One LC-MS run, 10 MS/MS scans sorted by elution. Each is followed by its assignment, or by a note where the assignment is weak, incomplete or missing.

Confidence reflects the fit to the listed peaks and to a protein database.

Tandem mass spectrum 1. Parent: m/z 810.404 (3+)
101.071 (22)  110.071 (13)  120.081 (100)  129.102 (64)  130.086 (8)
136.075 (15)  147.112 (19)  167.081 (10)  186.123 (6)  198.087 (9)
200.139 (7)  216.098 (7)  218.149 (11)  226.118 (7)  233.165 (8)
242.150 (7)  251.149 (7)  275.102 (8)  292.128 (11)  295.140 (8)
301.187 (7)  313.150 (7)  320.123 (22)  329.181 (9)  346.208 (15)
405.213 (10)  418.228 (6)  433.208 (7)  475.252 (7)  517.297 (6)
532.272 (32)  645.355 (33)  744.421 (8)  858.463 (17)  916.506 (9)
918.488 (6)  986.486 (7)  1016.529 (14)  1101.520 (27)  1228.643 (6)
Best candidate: N[Ammonia-loss]GFIQSLKDDPSQSANVLGEAQK
Confidence: 0.25
Lower-ranked matches: NGFIQ[Ammonia-loss]SLKDDPSQSANVLGEAQK - 0.10
The fragments leave the site open.
Annotated peaks, assuming the first: 120.081 -> imm(F), 129.102 -> y1-H2O, 645.355 -> y6, 532.272 -> y5, 1101.520 -> b10, 101.071 -> imm(Q), 147.112 -> y1, 858.463 -> y8, 346.208 -> y3, 1016.529 -> y10, 198.087 -> QS-H2O internal, 329.181 -> y3-NH3, 744.421 -> y7, 130.086 -> y1-NH3, 295.140 -> PSQ-H2O internal, 216.098 -> QS internal, 986.486 -> b9, 242.150 -> IQ internal, 313.150 -> PSQ internal, 475.252 -> y4

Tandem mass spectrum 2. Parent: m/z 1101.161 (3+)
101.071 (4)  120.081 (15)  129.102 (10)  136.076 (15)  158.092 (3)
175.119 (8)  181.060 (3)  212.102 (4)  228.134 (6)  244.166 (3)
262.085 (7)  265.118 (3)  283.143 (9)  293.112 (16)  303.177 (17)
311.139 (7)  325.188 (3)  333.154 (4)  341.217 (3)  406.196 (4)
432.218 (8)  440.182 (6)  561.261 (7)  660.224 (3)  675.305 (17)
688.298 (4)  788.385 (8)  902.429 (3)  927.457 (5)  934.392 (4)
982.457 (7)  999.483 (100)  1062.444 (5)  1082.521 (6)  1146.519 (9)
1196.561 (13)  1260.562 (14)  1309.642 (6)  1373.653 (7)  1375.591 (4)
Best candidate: ADN[Deamidated]NFNKEQQNAFYEILNM[Oxidation]PNLNEEQR via the M+1 peak
Confidence: 0.85
Protein: Immunoglobulin G-binding protein A (spa, P38507)
Residues the ladder does not order: A1-E8, Q10-A12, F13-I16
Annotated peaks: 999.483 -> y8, 303.177 -> y2, 675.305 -> y5, 293.112 -> YE internal, 120.081 -> imm(F), 136.076 -> imm(Y), 1260.562 -> y10, 1196.561 -> y10-CH4SO, 283.143 -> FY-CO internal, 1146.519 -> y9, 175.119 -> y1, 788.385 -> y6, 432.218 -> y3, 311.139 -> FY internal, 1373.653 -> y11, 982.457 -> y8-NH3, 561.261 -> y4, 262.085 -> NM[Oxidation] internal, 1082.521 -> y9-CH4SO, 440.182 -> FYE internal, 228.134 -> LN internal, 1309.642 -> y11-CH4SO, 1062.444 -> b9, 406.196 -> YEI internal, 101.071 -> imm(Q), 212.102 -> PN internal, 1375.591 -> b12, 333.154 -> NAF internal, 688.298 -> b12++, 934.392 -> b8, 341.217 -> ILN internal, 325.188 -> PNL internal, 902.429 -> y7, 158.092 -> y1-NH3, 265.118 -> YE-CO internal, 660.224 -> b6-NH3

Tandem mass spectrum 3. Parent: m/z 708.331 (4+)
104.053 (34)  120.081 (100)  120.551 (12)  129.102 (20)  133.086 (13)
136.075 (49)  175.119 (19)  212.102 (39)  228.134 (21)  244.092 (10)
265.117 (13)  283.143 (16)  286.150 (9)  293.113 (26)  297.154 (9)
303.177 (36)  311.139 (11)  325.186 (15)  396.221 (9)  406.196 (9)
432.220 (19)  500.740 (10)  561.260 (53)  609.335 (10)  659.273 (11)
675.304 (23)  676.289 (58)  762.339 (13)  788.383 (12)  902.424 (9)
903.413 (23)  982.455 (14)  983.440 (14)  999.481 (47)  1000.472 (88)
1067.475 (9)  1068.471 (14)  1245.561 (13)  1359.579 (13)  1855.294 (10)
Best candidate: FN[Deamidated]KDQQSAFYEILNMPN[Deamidated]LNEEQR
Confidence: 0.40
Lower-ranked matches: FN[Deamidated]KDQQSAFYEILNMPNLN[Deamidated]EEQR - 0.20; FNKDQ[Deamidated]QSAFYEILNMPN[Deamidated]LNEEQR - 0.10; FNKDQQ[Deamidated]SAFYEILNMPN[Deamidated]LNEEQR - 0.10
The fragments leave the site open.
Protein: Immunoglobulin G-binding protein A (spa, P38507)
Annotated peaks, assuming the first: 120.081 -> imm(F), 1000.472 -> y8, 561.260 -> y4, 136.075 -> imm(Y), 303.177 -> y2, 104.053 -> imm(M), 293.113 -> YE internal, 675.304 -> y5, 903.413 -> y7, 228.134 -> LN internal, 432.220 -> y3, 175.119 -> y1, 283.143 -> FY-CO internal, 982.455 -> y8-H2O, 983.440 -> y8-NH3, 1359.579 -> b11, 265.117 -> YE-CO internal, 762.339 -> b6, 788.383 -> y6, 311.139 -> FY internal, 500.740 -> y8++, 244.092 -> DQ internal, 286.150 -> y2-NH3, 406.196 -> YEI internal, 1067.475 -> b9

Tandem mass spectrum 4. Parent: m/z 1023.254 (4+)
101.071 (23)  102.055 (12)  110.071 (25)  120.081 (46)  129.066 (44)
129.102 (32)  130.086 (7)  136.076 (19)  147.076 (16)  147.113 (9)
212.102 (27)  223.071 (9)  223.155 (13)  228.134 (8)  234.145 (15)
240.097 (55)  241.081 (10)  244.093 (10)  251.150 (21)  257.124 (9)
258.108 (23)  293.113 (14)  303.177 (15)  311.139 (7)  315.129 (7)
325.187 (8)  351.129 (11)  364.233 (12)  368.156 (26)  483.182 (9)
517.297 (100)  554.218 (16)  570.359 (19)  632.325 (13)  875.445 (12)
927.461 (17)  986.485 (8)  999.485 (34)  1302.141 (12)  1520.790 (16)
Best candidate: EQQN[Deamidated]AFYEILHLPNLTEEQRN[Deamidated]GFIQSLKDDPSVSK
Confidence: 0.35
Lower-ranked matches: EQQN[Deamidated]AFYEILHLPN[Deamidated]LTEEQRNGFIQSLKDDPSVSK - 0.05; EQQNAFYEILHLPNLTEEQRN[Deamidated]GFIQSLKDDPSVSK via the M+1 peak - 0.05
Annotated peaks, assuming the first: 517.297 -> y5, 240.097 -> b2-H2O, 120.081 -> imm(F), 129.102 -> y1-H2O, 212.102 -> PN internal, 368.156 -> b3-H2O, 110.071 -> imm(H), 258.108 -> b2, 101.071 -> imm(Q), 251.150 -> LH internal, 136.076 -> imm(Y), 1520.790 -> y14, 554.218 -> b5-H2O, 234.145 -> y2, 293.113 -> YE internal, 632.325 -> y6, 223.155 -> LH-CO internal, 102.055 -> a1, 364.233 -> ILH internal, 1302.141 -> y23++, 875.445 -> y8, 241.081 -> b2-NH3, 244.093 -> QN[Deamidated] internal, 483.182 -> b4-H2O, 147.113 -> y1, 257.124 -> QQ internal, 325.187 -> LPN internal, 228.134 -> NL internal, 130.086 -> y1-NH3, 315.129 -> QN[Deamidated]A internal, 311.139 -> FY internal

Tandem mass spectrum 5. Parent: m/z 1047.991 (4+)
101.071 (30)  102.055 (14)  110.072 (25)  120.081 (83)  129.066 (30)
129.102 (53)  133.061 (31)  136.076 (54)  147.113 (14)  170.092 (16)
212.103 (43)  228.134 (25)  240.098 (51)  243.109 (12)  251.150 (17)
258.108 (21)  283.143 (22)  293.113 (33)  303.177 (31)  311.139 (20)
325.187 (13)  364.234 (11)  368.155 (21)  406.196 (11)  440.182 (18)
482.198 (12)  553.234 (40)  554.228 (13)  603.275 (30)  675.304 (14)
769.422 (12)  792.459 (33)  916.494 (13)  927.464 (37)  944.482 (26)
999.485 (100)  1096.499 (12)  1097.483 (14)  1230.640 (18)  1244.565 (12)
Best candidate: LNESQAPKADNNFNKEQQNAFYEILNM[Oxidation]PNLNEEQR with a sodium ion in place of a proton (+21.982 Da); the site is not settled
Confidence: 0.40
Annotated peaks: 999.485 -> y8, 120.081 -> imm(F), 136.076 -> imm(Y), 303.177 -> y2, 101.071 -> imm(Q), 228.134 -> b2, 440.182 -> FYE internal, 675.304 -> y5, 102.055 -> imm(E), 325.187 -> PNL internal, 1096.499 -> b28+++, 406.196 -> YEI internal

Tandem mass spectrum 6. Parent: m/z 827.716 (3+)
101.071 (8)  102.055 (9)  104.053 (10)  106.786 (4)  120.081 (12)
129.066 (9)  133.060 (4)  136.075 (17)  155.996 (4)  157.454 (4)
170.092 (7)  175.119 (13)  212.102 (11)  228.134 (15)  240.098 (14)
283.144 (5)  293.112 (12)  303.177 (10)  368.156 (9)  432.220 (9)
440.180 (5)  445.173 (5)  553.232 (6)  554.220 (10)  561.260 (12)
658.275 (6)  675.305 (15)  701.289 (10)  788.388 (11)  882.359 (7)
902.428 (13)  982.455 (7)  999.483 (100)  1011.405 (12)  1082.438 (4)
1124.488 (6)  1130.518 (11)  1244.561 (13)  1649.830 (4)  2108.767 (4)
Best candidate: [Acetyl]-DQQSAFYEILNMPNLNEEQR
Confidence: 0.65
Annotated peaks: 999.483 -> y8, 136.075 -> imm(Y), 675.305 -> y5, 228.134 -> LN internal, 1244.561 -> y10, 902.428 -> y7, 175.119 -> y1, 1011.405 -> b8, 120.081 -> imm(F), 293.112 -> YE internal, 561.260 -> y4, 1130.518 -> y9, 212.102 -> PN internal, 788.388 -> y6, 554.220 -> b5-H2O, 104.053 -> imm(M), 303.177 -> y2, 701.289 -> b6-H2O, 432.220 -> y3, 102.055 -> imm(E), 101.071 -> imm(Q), 982.455 -> y8-NH3, 882.359 -> b7, 658.275 -> y5-NH3, 1124.488 -> b9, 440.180 -> FYE internal

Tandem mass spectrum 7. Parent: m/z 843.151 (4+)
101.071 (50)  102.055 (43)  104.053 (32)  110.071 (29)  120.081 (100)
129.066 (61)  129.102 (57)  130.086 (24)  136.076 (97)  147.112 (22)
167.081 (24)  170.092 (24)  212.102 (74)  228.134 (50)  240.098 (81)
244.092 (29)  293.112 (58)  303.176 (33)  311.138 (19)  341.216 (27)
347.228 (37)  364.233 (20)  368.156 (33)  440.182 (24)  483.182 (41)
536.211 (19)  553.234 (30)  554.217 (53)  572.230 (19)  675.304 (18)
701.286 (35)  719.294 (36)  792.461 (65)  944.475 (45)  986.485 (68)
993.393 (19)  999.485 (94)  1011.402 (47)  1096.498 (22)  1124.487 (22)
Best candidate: EQQN[Deamidated]AFYEILNMPNLNEEQRN[Deamidated]GFIQSLK
Confidence: 0.60
Lower-ranked matches: EQQN[Deamidated]AFYEILNMPN[Deamidated]LNEEQRNGFIQSLK - 0.10; EQQN[Deamidated]AFYEILNMPNLN[Deamidated]EEQRNGFIQSLK - 0.10
The fragments leave the site open.
Annotated peaks, assuming the first: 120.081 -> imm(F), 136.076 -> imm(Y), 240.098 -> b2-H2O, 212.102 -> PN internal, 792.461 -> y7, 293.112 -> YE internal, 129.102 -> y1-H2O, 554.217 -> b5-H2O, 228.134 -> LN internal, 101.071 -> imm(Q), 1011.402 -> b8, 944.475 -> y16++, 102.055 -> a1, 483.182 -> b4-H2O, 347.228 -> y3, 719.294 -> b6, 701.286 -> b6-H2O, 368.156 -> b3-H2O, 104.053 -> imm(M), 244.092 -> QN[Deamidated] internal, 341.216 -> ILN internal, 440.182 -> FYE internal, 130.086 -> y1-NH3, 1124.487 -> b9, 147.112 -> y1, 1096.498 -> a9, 572.230 -> b5, 993.393 -> b8-H2O, 311.138 -> FY internal

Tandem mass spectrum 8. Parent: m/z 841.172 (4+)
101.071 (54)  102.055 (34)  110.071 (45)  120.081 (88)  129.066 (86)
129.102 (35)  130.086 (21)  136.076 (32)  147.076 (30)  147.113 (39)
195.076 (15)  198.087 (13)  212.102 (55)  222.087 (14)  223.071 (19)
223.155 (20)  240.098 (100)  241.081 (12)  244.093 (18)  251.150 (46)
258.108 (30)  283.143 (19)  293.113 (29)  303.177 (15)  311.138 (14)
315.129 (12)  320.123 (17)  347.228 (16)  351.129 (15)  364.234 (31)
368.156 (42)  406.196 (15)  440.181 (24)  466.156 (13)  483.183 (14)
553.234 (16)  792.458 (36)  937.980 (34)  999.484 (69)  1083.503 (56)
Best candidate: EQQN[Deamidated]AFYEILHLPNLTEEQRN[Deamidated]GFIQSLK
Confidence: 0.25
Lower-ranked matches: EQQNAFYEILHLPN[Deamidated]LTEEQRNGFIQSLK via the M+1 peak - 0.15; EQQNAFYEILHLPN[Deamidated]LTEEQRN[Deamidated]GFIQSLK - 0.05
Annotated peaks, assuming the first: 240.098 -> b2-H2O, 120.081 -> imm(F), 212.102 -> PN internal, 101.071 -> imm(Q), 251.150 -> LH internal, 110.071 -> imm(H), 368.156 -> b3-H2O, 147.113 -> y1, 792.458 -> y7, 129.102 -> y1-H2O, 102.055 -> a1, 937.980 -> y16++, 136.076 -> imm(Y), 364.234 -> ILH internal, 258.108 -> b2, 293.113 -> YE internal, 440.181 -> FYE internal, 130.086 -> y1-NH3, 223.155 -> LH-CO internal, 283.143 -> FY-CO internal, 244.093 -> QN[Deamidated] internal, 320.123 -> N[Deamidated]GF internal, 347.228 -> y3, 406.196 -> YEI internal, 311.138 -> FY internal, 483.183 -> b4-H2O, 241.081 -> b2-NH3, 315.129 -> QN[Deamidated]A internal

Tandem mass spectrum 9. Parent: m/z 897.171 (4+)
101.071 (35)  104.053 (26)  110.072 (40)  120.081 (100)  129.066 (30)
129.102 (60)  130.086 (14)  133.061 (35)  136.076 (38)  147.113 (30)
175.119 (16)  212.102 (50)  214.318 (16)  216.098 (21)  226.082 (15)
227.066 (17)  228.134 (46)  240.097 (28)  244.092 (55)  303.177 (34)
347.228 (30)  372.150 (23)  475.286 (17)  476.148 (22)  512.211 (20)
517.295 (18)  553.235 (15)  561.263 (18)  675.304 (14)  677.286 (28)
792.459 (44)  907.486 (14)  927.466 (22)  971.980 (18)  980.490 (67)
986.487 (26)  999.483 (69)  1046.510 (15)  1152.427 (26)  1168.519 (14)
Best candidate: no confident match

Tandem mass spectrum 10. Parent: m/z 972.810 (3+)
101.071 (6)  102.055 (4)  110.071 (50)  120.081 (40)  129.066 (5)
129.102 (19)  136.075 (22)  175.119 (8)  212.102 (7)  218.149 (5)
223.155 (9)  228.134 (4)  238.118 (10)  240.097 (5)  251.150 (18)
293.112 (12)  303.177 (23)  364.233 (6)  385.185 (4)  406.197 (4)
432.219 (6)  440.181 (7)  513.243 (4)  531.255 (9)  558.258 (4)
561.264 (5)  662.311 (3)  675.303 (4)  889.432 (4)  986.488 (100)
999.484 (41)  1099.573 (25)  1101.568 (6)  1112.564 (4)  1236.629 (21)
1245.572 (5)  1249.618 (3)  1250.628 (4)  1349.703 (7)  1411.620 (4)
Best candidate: [Acetyl]-FNKEQQNAFYEILHLPNLNEEQR
Confidence: 0.35
Annotated peaks: 110.071 -> imm(H), 999.484 -> y8, 120.081 -> imm(F), 303.177 -> y2, 136.075 -> imm(Y), 175.119 -> y1, 440.181 -> FYE internal, 101.071 -> imm(Q), 432.219 -> b3, 364.233 -> ILH internal, 561.264 -> b4, 1112.564 -> y9, 1250.628 -> y10 M+1, 102.055 -> imm(E), 406.197 -> YEI internal, 675.303 -> y5, 1249.618 -> y10

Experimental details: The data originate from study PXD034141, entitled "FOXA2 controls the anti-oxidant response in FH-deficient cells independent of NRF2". The sample material stems from Mus musculus. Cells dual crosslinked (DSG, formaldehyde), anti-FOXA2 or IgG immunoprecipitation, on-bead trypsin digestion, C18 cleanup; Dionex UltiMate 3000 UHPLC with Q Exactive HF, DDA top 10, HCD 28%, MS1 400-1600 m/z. The sample: strain: Fh1fl/fl cell line; material: cells; genotype: wild type (Fh1 floxed); treatment: normal IgG pull-down; time: 48 hours culture; extract: RIME immunoprecipitation, on-bead tryptic digest. Protease for the digest: trypsin. Acquired on Q Exactive HF with HCD.